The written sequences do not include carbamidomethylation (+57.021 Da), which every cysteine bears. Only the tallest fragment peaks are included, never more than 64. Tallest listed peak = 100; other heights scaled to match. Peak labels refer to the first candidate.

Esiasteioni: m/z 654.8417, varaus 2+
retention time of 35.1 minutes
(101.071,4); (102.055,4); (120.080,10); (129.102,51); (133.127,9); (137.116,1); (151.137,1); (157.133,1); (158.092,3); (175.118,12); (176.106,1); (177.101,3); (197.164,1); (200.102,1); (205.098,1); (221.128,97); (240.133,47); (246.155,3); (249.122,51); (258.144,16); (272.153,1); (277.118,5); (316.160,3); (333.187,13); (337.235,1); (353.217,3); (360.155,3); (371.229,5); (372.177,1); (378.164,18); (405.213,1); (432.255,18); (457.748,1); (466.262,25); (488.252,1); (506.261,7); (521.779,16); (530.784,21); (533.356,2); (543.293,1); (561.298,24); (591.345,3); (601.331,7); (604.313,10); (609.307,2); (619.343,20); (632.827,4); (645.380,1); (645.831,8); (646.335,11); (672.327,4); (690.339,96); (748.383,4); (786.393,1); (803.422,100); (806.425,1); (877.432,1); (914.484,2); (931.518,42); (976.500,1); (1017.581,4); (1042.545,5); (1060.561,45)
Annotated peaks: [(803.42, "y7"), (221.13, "a2"), (690.34, "y6"), (249.12, "b2"), (240.13, "int. EK-H2O"), (1060.56, "y9"), (931.52, "y8"), (466.26, "y8++"), (561.30, "y5"), (530.78, "y9++"), (619.34, "b5"), (378.16, "b3"), (432.26, "y4"), (258.14, "int. EK"), (521.78, "y9-H2O++"), (333.19, "y3"), (175.12, "y1"), (646.34, "parent-H2O++ 13C"), (604.31, "y10++"), (120.08, "Imm-F"), (645.83, "parent-H2O++"), (506.26, "b4"), (601.33, "b5-H2O"), (277.12, "int. FE"), (371.23, "int. EKI"), (1042.55, "y9-H2O"), (102.06, "Imm-E"), (672.33, "y6-H2O"), (748.38, "b6"), (360.16, "b3-H2O"), (316.16, "y3-NH3"), (246.16, "y2"), (591.35, "a5"), (158.09, "y1-NH3"), (353.22, "int. EKI-H2O"), (914.48, "y8-NH3"), (877.43, "b7"), (457.75, "y8-NH3++"), (976.50, "b8"), (786.39, "y7-NH3"), (405.21, "int. FEK"), (488.25, "b4-H2O"), (372.18, "int. IEE")]
Likeliest peptide: TFEKIEEVSAR - very strong, 99%
Modifications: none | Formula: C57H93N15O20 | Precursor mass error: -2.5 ppm | Backbone bonds with an ion: 10 of 10 | From protein: DNA ligase 1 (LIG1, P18858) | Residues: 295-305 | Taxon: Homo sapiens | Observed mass: 1307.669 Da

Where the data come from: This one is from Homo sapiens. Conditions of this sample: extract: whole proteome; method: triplex SILAC (light/medium/heavy), basic reversed-phase fractionation, Q Exactive; silac mix: light lenalidomide 1 uM, medium lenalidomide 10 uM, heavy DMSO; fraction: 16. The peptides result from digestion with trypsin. Fragmentation was carried out by HCD.